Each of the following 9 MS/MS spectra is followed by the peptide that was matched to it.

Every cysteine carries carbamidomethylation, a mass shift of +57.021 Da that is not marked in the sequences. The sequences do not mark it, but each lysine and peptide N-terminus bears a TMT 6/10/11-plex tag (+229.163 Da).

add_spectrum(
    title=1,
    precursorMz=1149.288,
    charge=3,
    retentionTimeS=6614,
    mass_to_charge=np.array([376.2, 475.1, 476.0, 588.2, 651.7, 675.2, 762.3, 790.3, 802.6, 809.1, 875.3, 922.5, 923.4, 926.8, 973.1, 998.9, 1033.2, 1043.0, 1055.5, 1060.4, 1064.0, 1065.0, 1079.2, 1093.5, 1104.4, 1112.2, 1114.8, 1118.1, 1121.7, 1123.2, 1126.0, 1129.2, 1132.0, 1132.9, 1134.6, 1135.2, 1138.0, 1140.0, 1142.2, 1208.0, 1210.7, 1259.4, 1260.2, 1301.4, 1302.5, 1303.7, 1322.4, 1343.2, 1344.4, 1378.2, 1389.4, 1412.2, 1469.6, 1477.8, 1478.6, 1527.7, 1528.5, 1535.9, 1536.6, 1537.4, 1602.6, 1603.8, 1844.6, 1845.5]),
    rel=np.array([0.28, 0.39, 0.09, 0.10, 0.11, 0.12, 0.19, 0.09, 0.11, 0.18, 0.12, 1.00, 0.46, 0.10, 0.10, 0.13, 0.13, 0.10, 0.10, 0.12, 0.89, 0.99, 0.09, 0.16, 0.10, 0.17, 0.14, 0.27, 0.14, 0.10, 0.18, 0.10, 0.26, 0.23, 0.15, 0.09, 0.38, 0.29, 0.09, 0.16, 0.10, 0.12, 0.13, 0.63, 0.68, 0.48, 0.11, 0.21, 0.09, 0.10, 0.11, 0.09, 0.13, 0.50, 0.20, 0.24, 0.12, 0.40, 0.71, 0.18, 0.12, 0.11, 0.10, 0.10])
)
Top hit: CSALEELNLENNNISTLPESLLSSLVK
Chance of being right: 90%
Runners-up: n/a
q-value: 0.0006
Ions assigned:
376.2,y1
475.1,y2
476.0,y2 iso1
588.2,y3
675.2,y4
762.3,y5
790.3,b5
875.3,y6
922.5,b14^2
1064.0,b17-H2O^2
1121.7,b18^2
1208.0,y20^2
1259.4,b9
1301.4,y10
1535.9,b26^2
1602.6,y13
1603.8,y13 iso1

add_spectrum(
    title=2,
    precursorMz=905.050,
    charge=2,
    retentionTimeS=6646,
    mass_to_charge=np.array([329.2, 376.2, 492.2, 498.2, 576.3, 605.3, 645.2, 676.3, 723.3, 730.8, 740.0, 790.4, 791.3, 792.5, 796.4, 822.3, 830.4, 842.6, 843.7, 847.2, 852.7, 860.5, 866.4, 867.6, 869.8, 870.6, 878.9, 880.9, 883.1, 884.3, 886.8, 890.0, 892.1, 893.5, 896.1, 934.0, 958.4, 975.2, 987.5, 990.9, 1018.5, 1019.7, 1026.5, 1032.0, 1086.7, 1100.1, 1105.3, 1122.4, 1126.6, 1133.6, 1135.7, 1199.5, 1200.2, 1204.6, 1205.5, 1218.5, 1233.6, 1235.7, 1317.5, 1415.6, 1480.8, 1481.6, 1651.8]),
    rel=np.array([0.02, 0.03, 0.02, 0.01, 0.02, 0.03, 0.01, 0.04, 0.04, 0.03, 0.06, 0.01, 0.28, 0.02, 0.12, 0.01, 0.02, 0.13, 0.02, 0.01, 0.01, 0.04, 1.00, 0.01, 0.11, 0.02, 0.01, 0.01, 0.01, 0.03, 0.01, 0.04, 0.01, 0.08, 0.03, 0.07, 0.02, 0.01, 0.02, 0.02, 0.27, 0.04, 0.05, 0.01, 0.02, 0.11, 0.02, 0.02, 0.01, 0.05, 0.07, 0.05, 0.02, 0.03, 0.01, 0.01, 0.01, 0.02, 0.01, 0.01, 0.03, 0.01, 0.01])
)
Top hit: VYLADPVVFTVK
Chance of being right: 99%
Runners-up: n/a
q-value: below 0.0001
Ions assigned:
376.2,y1
492.2,b2
576.3,y3
605.3,b3
676.3,b4
723.3,y4
791.3,b5
792.5,b5 iso1
860.5,a6
896.1,prec-H2O^2
987.5,b7
1018.5,y7
1019.7,y7 iso1
1133.6,y8
1204.6,y9
1205.5,y9 iso1
1233.6,b9
1480.8,y11
1481.6,y11 iso1

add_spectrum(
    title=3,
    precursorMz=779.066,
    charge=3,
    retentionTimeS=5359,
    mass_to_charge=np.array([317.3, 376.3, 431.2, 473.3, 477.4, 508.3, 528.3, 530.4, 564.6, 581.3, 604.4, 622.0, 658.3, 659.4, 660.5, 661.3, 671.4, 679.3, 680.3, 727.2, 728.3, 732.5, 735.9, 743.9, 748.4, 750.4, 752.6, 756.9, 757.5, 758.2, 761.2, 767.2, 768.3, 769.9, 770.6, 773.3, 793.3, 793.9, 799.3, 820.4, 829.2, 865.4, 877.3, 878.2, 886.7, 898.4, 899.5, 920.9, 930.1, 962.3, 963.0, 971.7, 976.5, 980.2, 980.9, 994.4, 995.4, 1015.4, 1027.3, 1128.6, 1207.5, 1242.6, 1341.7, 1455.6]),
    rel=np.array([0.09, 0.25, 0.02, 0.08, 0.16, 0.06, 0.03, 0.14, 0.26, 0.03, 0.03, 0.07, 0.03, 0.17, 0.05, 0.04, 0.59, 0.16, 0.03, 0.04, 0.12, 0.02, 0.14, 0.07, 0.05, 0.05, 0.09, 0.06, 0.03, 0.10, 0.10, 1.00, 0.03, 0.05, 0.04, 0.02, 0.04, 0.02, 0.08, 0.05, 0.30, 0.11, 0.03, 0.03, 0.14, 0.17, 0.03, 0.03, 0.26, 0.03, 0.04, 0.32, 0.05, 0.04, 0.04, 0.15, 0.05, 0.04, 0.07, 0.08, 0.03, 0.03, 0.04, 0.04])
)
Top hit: SPPFDNQLNVEDADSTK
Chance of being right: 99%
Runners-up: n/a
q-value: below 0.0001
Ions assigned:
317.3,b1
376.3,y1
477.4,y2
564.6,b8^2 or y3
604.4,y9^2
622.0,b9^2
658.3,b4
671.4,b10^2
679.3,y4
680.3,y4 iso1
735.9,b11^2
750.4,y5
829.2,b13^2
865.4,y6
886.7,b14^2
930.1,b15^2
971.7,b16-H2O^2
976.5,y7-H2O
994.4,y7
995.4,y7 iso1
1015.4,b7
1128.6,b8
1207.5,y9
1242.6,b9
1341.7,b10

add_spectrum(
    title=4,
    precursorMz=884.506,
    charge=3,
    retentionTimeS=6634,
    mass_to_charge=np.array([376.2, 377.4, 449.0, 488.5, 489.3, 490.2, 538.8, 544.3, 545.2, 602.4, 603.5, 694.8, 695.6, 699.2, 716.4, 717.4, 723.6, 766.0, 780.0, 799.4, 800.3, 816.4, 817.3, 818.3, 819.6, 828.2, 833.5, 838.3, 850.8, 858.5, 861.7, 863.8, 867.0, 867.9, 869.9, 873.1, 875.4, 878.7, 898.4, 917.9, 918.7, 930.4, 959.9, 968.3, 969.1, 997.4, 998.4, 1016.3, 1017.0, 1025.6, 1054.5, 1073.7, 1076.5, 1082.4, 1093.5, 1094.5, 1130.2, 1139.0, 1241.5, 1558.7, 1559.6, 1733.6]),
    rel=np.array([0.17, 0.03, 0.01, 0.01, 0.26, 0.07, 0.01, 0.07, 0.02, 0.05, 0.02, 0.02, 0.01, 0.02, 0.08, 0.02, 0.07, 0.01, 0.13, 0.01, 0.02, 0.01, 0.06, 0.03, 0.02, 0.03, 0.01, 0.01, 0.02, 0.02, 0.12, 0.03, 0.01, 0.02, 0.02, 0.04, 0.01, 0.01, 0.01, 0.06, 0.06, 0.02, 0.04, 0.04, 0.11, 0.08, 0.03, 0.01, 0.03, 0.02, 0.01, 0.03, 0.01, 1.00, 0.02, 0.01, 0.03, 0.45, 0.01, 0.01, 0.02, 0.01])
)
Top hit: SINPPCVPFFGIYLTNILK
Chance of being right: 99%
Runners-up: n/a
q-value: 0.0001
Ions assigned:
376.2,y1
377.4,y1 iso1
489.3,y2
490.2,y2 iso1
544.3,b3
545.2,b3 iso1
602.4,y3
603.5,y3 iso1
694.8,b10^2
716.4,y4
717.4,y4 iso1
723.6,b11^2
780.0,b12^2
828.2,y12^2
861.7,b13^2
898.4,b6
917.9,b14^2
997.4,b7
998.4,b7 iso1
1082.4,b17^2
1093.5,y7
1139.0,b18^2

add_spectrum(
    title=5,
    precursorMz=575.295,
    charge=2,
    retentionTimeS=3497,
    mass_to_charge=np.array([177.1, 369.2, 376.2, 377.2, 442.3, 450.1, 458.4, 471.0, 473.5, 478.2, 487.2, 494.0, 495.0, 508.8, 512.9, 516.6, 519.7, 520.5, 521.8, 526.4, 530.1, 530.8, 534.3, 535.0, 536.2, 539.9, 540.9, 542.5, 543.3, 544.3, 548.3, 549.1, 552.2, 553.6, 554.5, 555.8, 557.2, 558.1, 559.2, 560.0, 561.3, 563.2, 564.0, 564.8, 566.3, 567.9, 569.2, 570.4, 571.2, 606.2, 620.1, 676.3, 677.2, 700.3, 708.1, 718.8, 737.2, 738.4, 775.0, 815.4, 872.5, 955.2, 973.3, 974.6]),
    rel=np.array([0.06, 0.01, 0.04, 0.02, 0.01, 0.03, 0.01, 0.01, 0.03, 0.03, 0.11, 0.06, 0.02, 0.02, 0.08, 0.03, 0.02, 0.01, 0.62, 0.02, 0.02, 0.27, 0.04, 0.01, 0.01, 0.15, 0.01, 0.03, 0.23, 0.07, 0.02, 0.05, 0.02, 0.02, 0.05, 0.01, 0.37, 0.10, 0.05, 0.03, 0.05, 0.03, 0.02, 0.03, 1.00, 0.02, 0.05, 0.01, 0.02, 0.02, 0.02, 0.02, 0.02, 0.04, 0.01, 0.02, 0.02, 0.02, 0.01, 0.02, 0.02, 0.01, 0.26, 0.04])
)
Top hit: VIEEDGTSA
Chance of being right: 99%
Runners-up: n/a
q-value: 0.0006
Ions assigned:
177.1,y2
450.1,y5
543.3,a3
566.3,prec-H2O^2
700.3,b4
815.4,b5
973.3,b7

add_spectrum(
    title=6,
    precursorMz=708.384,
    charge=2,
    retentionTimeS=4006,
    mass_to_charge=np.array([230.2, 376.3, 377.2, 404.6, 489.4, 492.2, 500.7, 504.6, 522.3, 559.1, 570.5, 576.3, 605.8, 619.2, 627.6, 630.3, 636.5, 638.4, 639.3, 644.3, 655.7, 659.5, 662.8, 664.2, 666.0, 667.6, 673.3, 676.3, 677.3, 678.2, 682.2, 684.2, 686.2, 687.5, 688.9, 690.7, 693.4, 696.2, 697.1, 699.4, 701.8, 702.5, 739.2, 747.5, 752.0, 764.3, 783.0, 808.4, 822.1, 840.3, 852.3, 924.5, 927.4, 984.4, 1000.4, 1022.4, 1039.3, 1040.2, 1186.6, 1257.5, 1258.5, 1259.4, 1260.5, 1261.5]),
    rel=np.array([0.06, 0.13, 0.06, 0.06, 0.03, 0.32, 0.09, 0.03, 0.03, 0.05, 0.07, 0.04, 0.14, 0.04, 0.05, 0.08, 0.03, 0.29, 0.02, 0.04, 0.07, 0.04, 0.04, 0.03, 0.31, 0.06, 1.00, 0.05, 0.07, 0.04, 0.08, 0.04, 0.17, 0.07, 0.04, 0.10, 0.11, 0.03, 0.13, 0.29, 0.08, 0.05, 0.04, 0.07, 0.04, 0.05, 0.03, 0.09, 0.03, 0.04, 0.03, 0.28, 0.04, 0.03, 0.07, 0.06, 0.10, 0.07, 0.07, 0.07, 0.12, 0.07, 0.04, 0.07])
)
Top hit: FDCSTSIK
Chance of being right: 99%
Runners-up: n/a
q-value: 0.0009
Ions assigned:
376.3,y1
489.4,y2
492.2,b2
576.3,y3
659.5,y4-H2O
677.3,y4
678.2,y4 iso1
699.4,prec-H2O^2
739.2,b4
747.5,y5-NH3
764.3,y5
840.3,b5
924.5,y6
927.4,b6
1039.3,y7
1040.2,y7 iso1

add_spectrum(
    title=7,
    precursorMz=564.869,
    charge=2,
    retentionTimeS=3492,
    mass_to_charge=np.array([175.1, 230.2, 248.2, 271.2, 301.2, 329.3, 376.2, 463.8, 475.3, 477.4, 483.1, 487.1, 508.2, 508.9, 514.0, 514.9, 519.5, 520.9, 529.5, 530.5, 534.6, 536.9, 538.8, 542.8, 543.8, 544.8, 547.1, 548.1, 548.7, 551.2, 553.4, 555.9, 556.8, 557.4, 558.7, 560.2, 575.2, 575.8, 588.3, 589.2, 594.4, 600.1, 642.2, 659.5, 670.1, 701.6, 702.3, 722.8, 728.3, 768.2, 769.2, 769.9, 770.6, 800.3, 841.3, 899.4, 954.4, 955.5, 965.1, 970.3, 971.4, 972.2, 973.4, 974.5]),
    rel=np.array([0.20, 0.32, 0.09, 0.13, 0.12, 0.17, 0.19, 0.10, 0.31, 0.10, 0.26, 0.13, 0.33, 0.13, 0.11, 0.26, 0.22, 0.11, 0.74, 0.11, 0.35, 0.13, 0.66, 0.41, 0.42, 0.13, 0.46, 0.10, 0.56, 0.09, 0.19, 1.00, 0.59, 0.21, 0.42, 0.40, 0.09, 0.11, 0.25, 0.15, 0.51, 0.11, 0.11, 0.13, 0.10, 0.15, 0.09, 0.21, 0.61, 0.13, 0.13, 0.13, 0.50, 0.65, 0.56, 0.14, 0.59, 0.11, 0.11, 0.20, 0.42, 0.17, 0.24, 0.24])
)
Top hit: VGTLQILR
Chance of being right: 95%
Runners-up: n/a
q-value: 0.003
Ions assigned:
487.1,b3
555.9,prec-H2O^2
600.1,b4
642.2,y5
728.3,b5
800.3,y7
841.3,b6
954.4,b7
955.5,b7 iso1

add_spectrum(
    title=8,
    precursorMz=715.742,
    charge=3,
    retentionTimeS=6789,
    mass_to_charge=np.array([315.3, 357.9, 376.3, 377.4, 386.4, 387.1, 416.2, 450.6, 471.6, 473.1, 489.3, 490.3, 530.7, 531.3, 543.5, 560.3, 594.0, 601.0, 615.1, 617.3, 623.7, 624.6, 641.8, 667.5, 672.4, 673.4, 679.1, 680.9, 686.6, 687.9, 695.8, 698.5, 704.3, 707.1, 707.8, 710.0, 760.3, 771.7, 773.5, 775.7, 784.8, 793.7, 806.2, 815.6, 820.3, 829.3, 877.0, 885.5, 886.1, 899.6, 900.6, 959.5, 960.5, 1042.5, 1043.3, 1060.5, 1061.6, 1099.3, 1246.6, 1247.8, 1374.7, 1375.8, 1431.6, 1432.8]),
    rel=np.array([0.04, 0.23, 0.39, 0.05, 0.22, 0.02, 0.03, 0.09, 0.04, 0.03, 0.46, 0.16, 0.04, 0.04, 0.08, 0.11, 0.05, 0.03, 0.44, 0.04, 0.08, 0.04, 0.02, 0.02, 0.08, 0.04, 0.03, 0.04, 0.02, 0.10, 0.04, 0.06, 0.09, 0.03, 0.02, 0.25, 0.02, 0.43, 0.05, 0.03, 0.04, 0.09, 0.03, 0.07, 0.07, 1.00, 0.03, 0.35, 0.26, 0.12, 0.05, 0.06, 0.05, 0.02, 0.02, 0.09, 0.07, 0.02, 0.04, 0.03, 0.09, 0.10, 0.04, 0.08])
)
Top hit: LDTITWTWQGPGALK
Chance of being right: 99%
Runners-up: n/a
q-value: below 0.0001
Ions assigned:
315.3,a1
357.9,y5^2
376.3,y1
377.4,y1 iso1
386.4,y6^2
450.6,y7^2
489.3,y2
490.3,y2 iso1
560.3,y3
594.0,y9^2
615.1,b8-H2O^2
617.3,y4
623.7,b8^2
672.4,b4
673.4,b4 iso1
687.9,b9^2
710.0,prec-H2O^3
771.7,y6
773.5,b5
793.7,b12^2
829.3,b13^2
885.5,b14^2
899.6,y7
900.6,y7 iso1
959.5,b6
1060.5,b7
1061.6,b7 iso1
1246.6,b8
1247.8,b8 iso1
1374.7,b9
1431.6,b10

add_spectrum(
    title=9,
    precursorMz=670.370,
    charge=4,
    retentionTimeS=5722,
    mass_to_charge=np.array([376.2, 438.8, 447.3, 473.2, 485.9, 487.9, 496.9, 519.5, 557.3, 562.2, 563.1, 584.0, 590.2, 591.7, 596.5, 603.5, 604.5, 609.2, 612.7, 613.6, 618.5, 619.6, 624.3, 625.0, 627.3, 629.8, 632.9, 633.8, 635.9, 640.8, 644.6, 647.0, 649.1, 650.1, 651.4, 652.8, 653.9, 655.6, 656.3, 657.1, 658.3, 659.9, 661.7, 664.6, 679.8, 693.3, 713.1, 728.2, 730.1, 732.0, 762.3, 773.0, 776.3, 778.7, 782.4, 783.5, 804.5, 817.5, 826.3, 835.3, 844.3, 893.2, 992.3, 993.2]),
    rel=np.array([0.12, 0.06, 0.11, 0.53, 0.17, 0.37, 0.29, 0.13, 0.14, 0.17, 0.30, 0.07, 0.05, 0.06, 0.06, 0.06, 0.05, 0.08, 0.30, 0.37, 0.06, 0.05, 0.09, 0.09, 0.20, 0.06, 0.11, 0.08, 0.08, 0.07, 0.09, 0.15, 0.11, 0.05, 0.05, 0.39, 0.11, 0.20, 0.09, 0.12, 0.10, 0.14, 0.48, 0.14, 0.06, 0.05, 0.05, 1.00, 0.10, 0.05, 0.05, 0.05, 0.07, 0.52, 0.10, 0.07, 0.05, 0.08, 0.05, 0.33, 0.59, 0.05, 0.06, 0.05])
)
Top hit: FAPFNSVMTPPPVHYLQFK
Chance of being right: 90%
Runners-up: n/a
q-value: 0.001
Ions assigned:
376.2,y1
485.9,y10^3
519.5,y11^3
563.1,y12^3
612.7,b9^2
651.4,y3
661.7,b10^2
728.2,y10^2
778.7,y11^2
844.3,y12^2

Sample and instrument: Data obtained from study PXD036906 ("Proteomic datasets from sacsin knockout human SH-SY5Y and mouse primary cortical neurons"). Sample organism: Mus musculus. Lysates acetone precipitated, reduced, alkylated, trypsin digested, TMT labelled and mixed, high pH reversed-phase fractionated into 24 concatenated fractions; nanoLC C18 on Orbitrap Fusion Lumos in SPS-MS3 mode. The proteins were cleaved with trypsin. Ions fragmented via CID. Low-resolution MS/MS; allow 0.5 m/z on fragment masses.